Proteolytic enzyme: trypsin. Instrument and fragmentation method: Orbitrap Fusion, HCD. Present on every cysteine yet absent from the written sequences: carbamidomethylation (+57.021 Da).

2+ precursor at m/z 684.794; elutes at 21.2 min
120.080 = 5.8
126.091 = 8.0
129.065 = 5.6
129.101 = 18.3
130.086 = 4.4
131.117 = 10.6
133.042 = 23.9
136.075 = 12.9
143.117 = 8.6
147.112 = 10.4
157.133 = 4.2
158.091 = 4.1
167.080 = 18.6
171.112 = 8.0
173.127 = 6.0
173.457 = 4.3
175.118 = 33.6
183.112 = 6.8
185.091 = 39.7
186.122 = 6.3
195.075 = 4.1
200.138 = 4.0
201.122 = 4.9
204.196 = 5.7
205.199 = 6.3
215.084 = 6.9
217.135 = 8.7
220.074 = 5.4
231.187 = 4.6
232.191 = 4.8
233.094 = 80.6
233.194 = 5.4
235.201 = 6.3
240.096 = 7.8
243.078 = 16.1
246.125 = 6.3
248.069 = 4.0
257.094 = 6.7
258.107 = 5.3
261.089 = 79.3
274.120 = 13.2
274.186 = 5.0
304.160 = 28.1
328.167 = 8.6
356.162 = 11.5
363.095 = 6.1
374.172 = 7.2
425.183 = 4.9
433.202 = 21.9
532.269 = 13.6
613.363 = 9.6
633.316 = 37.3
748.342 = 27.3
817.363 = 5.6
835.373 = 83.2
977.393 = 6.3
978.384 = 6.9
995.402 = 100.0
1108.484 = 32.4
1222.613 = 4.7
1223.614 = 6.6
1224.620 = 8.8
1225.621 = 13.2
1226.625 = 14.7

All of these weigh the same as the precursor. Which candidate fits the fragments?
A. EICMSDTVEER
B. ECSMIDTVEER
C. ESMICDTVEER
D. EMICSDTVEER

Answer: D

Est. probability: 0.99
Assigned peaks: 133.042 = Imm-C(cam) | 158.091 = y1-17 | 173.127 = int. TV-28 | 175.118 = y1 | 183.112 = int. TV-18 | 201.122 = int. TV | 220.074 = int. CS-28 | 233.094 = a2 | 243.078 = b2-18 | 246.125 = int. IC-28 | 248.069 = int. CS | 261.089 = b2 | 274.120 = int. IC | 304.160 = y2 | 356.162 = b3-18 | 363.095 = int. CSD | 374.172 = b3 | 433.202 = y3 | 532.269 = y4 | 633.316 = y5 | 748.342 = y6 | 817.363 = y7-18 | 835.373 = y7 | 977.393 = y8-18 | 978.384 = y8-17 | 995.402 = y8 | 1108.484 = y9